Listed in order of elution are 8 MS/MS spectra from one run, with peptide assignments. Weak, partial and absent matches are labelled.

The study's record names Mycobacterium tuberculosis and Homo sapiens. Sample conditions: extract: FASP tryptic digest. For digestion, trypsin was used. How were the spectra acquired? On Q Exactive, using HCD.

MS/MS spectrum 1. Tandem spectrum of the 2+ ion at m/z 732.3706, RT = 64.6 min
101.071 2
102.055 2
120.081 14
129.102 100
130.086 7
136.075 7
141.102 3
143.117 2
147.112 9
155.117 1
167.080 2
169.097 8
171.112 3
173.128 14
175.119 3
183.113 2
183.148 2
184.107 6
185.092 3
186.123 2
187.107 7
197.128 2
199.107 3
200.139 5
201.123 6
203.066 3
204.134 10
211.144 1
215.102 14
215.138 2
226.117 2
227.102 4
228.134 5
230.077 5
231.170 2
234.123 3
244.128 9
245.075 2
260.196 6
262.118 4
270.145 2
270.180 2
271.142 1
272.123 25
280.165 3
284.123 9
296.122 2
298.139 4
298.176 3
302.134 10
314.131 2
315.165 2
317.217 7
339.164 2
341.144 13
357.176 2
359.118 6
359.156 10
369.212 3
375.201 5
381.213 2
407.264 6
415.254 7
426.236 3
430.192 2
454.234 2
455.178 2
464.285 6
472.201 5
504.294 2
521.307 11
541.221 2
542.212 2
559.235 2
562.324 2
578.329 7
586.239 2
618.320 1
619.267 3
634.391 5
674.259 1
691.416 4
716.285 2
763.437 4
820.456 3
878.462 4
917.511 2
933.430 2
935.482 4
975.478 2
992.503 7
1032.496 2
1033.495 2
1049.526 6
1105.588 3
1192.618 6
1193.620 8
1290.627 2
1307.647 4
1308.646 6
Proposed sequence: [+57.0215]-VDSLNDEINFLK
Probability: 0.85
Modifications: carbamidomethylation on the N-terminus
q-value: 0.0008
Precursor neutral mass: 1462.727 Da
Identified fragments:
- imm. E, 102.055
- imm. F, 120.081
- a1, 129.102
- y1-17, 130.086
- y1, 147.112
- int. SL-28, 173.128
- int. SL-18, 183.113
- int. LN-28, 200.139
- int. SL, 201.123
- int. DS, 203.066
- int. LN, 228.134
- int. ND, 230.077
- int. NF-28, 234.123
- a2, 244.128
- int. DE, 245.075
- y2, 260.196
- int. NF, 262.118
- b2, 272.123
- int. SLN, 315.165
- int. EIN-18, 339.164
- b3-18, 341.144
- int. EIN, 357.176
- int. NDE, 359.118
- b3, 359.156
- int. INF, 375.201
- y3, 407.264
- int. DSLN, 430.192
- int. LNDE, 472.201
- y4, 521.307
- y5, 634.391
- y6, 763.437
- y7, 878.462
- y8-17, 975.478
- y8, 992.503
- y9, 1105.588
- y10, 1192.618
- y10+i, 1193.620
- y11-17, 1290.627
- y11, 1307.647
- y11+i, 1308.646

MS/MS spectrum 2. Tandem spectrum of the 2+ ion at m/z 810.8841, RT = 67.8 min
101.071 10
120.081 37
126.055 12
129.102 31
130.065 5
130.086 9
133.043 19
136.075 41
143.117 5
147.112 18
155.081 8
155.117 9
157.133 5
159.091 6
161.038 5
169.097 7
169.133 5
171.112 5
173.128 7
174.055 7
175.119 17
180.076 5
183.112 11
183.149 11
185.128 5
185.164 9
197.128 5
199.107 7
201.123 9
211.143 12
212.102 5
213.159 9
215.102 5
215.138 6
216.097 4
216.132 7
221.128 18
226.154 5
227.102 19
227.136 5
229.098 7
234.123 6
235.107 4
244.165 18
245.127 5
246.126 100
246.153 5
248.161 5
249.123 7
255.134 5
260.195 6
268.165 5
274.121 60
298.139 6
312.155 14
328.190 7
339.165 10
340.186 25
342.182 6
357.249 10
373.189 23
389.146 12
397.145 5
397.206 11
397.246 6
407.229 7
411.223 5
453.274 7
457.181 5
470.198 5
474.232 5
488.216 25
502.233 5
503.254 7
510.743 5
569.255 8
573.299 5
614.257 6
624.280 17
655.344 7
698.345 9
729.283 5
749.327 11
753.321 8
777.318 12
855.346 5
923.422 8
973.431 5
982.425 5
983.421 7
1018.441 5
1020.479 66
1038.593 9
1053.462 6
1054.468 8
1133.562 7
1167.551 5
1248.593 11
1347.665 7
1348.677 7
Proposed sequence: C[+57.0215]LVDLPGLEGC[+57.0215]YPK
Probability: 0.90
Modifications: carbamidomethylation on C1 and carbamidomethylation on C11
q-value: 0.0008
Precursor neutral mass: 1619.754 Da
Specificity: one end was not made by the enzyme
Identified fragments:
- y1-18, 129.102
- y1-17, 130.086
- a1, 133.043
- imm. Y, 136.075
- int. GL-28, 143.117
- y1, 147.112
- int. PG, 155.081
- int. GL, 171.112
- int. LP-28, 183.149
- int. LV-28, 185.164
- int. LP, 211.143
- int. LV, 213.159
- int. VD, 215.102
- y2-18, 226.154
- y2-17, 227.136
- y2, 244.165
- a2, 246.126
- int. LPG, 268.165
- b2, 274.121
- b3, 373.189
- int. PGLE, 397.206
- y3, 407.229
- b4, 488.216
- y9-17^2, 502.233
- y9^2, 510.743
- int. PGLEGC[+57.0215], 614.257
- y5, 624.280
- b6, 698.345
- y6, 753.321
- y8, 923.422
- y9, 1020.479
- y10, 1133.562
- y11, 1248.593
- y12, 1347.665
- y12+i, 1348.677

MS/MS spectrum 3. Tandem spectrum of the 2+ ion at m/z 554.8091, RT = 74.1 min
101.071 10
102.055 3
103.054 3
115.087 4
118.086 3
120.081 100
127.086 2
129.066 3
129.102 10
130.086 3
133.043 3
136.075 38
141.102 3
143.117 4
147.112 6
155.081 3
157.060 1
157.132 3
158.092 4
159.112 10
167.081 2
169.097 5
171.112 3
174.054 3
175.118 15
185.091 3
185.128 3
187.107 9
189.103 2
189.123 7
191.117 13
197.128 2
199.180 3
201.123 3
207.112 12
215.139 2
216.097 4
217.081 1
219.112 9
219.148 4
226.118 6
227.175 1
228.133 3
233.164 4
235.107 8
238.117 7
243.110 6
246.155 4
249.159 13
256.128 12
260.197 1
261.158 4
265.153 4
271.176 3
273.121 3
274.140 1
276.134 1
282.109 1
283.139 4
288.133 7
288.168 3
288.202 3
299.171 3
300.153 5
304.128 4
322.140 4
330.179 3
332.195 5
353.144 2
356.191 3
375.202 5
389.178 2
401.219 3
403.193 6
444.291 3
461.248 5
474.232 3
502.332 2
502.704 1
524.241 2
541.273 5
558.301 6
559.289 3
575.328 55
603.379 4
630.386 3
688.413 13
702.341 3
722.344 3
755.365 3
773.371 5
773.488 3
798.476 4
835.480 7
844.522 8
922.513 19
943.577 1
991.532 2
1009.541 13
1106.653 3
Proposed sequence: VSSFLPW[+3.9949]IR
Probability: 0.90
Modifications: oxidation to kynurenine on W7
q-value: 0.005
Precursor neutral mass: 1107.604 Da
Identified fragments:
- imm. F, 120.081
- y1-17, 158.092
- a2, 159.112
- b2-18, 169.097
- y1, 175.118
- b2, 187.107
- int. SF-28, 207.112
- int. FL-28, 233.164
- int. SF, 235.107
- b3-18, 256.128
- int. FL, 261.158
- y2-17, 271.176
- b3, 274.140
- int. PW[+3.9949], 288.133
- y4^2, 288.168
- y2, 288.202
- int. SSF-18, 304.128
- int. SSF, 322.140
- int. LPW[+3.9949], 401.219
- b4-18, 403.193
- y3-17, 461.248
- y4-17, 558.301
- y4, 575.328
- y5, 688.413
- y6, 835.480
- y7, 922.513
- y8-18, 991.532
- y8, 1009.541

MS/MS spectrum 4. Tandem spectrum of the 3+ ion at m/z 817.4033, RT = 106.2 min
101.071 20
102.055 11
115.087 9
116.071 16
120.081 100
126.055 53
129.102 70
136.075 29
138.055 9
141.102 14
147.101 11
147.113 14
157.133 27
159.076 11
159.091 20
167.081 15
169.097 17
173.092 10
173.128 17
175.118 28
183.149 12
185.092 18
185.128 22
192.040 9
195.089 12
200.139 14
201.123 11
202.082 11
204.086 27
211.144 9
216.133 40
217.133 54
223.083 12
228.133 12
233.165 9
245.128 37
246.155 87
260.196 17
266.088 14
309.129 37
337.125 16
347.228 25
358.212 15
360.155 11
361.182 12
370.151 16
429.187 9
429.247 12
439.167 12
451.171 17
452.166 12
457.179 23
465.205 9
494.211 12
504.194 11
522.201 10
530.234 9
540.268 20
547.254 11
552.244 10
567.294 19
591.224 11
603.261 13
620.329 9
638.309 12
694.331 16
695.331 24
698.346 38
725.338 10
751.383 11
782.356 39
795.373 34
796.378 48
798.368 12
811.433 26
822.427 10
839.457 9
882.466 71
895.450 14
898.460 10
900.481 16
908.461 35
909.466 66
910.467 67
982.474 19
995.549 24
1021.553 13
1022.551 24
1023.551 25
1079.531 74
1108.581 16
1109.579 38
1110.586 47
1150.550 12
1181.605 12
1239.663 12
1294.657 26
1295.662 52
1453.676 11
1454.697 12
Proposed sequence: APPW[+15.9949]VPAM[+15.9949]GFTLAPSLGC[+57.0215]FVGSR
Probability: 0.20
Alternatives: APPW[+15.9949]VP[+15.9949]AMGFTLAPSLGC[+57.0215]FVGSR 0.05
Precursor neutral mass: 2449.188 Da
Identified fragments, taking the likeliest candidate:
- imm. F, 120.081
- a2, 141.102
- imm. W, 159.091
- b2, 169.097
- y1, 175.118
- y2-17, 245.128
- y10^2, 540.268
- b5, 567.294
- y6, 725.338
- y7, 782.356
- y8, 895.450
- y9, 982.474
- y10, 1079.531
- y11, 1150.550

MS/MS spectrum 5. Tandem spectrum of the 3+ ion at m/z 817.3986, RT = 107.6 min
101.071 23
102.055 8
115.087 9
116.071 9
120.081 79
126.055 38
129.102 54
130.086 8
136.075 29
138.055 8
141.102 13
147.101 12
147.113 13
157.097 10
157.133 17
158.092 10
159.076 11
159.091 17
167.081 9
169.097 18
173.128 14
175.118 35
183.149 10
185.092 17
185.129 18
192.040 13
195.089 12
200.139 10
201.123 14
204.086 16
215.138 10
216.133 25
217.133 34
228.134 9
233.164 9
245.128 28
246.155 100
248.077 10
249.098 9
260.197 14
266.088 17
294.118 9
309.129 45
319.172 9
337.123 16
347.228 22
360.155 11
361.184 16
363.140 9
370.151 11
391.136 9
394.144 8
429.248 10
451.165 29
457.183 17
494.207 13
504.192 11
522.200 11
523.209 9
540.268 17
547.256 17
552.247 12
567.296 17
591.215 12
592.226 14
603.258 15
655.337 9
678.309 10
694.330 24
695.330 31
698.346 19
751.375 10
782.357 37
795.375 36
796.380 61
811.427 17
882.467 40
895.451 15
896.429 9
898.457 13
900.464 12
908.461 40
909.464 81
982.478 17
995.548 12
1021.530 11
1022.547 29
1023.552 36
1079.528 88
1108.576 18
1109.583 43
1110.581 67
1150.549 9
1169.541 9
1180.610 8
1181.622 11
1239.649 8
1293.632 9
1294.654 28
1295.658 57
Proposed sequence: APPW[+15.9949]VPAM[+15.9949]GFTLAPSLGC[+57.0215]FVGSR
Probability: 0.15
Alternatives: APPW[+15.9949]VP[+15.9949]AMGFTLAPSLGC[+57.0215]FVGSR 0.10
Precursor neutral mass: 2449.174 Da
Identified fragments, taking the likeliest candidate:
- imm. F, 120.081
- a2, 141.102
- y1-17, 158.092
- imm. W, 159.091
- b2, 169.097
- y1, 175.118
- y2-17, 245.128
- y3, 319.172
- y10^2, 540.268
- b5, 567.296
- y7, 782.357
- y8, 895.451
- y9, 982.478
- y10, 1079.528
- b11-18, 1169.541

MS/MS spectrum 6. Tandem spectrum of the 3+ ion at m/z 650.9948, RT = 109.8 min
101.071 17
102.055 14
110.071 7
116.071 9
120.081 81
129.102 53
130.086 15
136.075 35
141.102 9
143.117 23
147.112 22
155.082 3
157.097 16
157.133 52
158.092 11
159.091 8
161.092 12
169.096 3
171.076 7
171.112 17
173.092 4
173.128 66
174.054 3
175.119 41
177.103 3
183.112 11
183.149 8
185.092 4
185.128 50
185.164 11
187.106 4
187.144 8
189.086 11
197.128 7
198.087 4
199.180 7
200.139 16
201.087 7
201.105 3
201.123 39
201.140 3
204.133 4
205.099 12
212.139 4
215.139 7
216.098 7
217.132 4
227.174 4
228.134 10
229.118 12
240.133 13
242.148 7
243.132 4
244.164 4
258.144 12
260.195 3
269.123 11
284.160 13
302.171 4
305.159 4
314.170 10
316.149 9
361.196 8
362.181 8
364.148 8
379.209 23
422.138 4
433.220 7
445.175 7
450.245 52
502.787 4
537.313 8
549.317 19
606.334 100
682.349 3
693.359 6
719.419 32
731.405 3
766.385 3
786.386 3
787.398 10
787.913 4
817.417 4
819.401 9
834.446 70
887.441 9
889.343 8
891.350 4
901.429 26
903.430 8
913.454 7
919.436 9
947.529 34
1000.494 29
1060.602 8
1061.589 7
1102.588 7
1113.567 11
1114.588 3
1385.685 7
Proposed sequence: IAEYM[+15.9949]NH[+15.9949]LIDIGVAGFR
Probability: 0.70
Precursor neutral mass: 1949.963 Da
Identified fragments:
- imm. E, 102.055
- imm. H, 110.071
- imm. F, 120.081
- int. GV-28, 129.102
- imm. Y, 136.075
- int. IG-28, 143.117
- int. GV, 157.097
- a2, 157.133
- y1-17, 158.092
- int. IG, 171.112
- int. AE-28, 173.092
- y1, 175.119
- int. GF-28, 177.103
- b2, 185.128
- int. LI-28, 199.180
- int. AE, 201.087
- int. ID-28, 201.123
- int. GF, 205.099
- int. LI, 227.174
- int. GVA, 228.134
- int. ID, 229.118
- y2-17, 305.159
- b3, 314.170
- y3-18, 361.196
- y3-17, 362.181
- int. AEY, 364.148
- y3, 379.209
- y4-17, 433.220
- y4, 450.245
- y5, 549.317
- y6, 606.334
- y7, 719.419
- y8-17, 817.417
- y14^2, 819.401
- y8, 834.446
- y9, 947.529

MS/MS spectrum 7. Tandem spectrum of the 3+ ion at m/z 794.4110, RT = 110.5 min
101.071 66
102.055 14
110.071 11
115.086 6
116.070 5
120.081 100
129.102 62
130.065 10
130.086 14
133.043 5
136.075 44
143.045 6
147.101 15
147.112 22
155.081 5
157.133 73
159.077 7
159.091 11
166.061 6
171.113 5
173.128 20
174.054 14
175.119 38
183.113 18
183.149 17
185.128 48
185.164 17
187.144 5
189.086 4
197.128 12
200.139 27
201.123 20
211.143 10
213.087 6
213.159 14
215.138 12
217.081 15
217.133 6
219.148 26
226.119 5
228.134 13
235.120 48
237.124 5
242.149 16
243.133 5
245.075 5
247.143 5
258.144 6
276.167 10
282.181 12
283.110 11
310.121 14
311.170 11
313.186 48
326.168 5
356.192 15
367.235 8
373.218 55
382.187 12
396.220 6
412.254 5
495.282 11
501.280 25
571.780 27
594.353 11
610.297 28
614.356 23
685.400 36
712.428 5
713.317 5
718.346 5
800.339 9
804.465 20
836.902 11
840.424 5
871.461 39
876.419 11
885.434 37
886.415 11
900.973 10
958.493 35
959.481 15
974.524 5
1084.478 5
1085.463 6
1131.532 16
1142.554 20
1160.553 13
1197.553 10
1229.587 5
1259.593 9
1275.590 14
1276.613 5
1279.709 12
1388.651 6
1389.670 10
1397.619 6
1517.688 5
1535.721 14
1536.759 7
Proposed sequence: ALQVTVPHFLDW[+15.9949]SGEALQPTR
Probability: 0.90
Modifications: oxidation on W12
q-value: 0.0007
Precursor neutral mass: 2380.211 Da
Identified fragments:
- imm. Q, 101.071
- imm. E, 102.055
- imm. H, 110.071
- imm. F, 120.081
- a2, 157.133
- imm. W, 159.091
- int. VT-28, 173.128
- y1, 175.119
- int. VT-18, 183.113
- b2, 185.128
- int. VP, 197.128
- int. QV-28, 200.139
- int. VT, 201.123
- int. QP, 226.119
- int. QV, 228.134
- int. PH, 235.120
- int. LQ, 242.149
- y2, 276.167
- b3, 313.186
- y3-17, 356.192
- y3, 373.218
- int. PHF, 382.187
- b4, 412.254
- y4, 501.280
- y10-18^2, 571.780
- b6-18, 594.353
- int. PHFLD, 610.297
- y5, 614.356
- y6, 685.400
- y14^2, 836.902
- y8, 871.461
- y15-18^2, 876.419
- y15^2, 885.434
- y9, 958.493
- y10-18, 1142.554
- y10, 1160.553
- y11, 1275.590
- y13, 1535.721

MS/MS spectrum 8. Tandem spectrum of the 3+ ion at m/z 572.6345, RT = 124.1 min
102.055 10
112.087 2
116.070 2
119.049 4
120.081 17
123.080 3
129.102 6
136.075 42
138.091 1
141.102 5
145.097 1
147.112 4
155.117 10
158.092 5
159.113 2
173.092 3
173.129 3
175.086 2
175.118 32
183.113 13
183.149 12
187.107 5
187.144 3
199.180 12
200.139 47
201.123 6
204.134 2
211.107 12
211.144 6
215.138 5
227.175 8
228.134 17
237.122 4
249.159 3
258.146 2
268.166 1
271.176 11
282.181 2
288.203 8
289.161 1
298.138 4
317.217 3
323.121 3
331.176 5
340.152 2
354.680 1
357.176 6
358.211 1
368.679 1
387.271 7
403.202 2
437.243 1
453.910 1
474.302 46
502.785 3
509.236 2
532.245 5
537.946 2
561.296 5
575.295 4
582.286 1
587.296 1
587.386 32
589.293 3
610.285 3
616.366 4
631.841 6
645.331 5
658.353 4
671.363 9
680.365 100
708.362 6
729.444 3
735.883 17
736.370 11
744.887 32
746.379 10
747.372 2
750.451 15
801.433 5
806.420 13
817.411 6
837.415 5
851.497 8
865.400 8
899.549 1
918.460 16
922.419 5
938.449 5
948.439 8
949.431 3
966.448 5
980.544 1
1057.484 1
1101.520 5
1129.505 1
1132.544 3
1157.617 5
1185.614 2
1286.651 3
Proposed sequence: unidentified
Precursor neutral mass: 1714.882 Da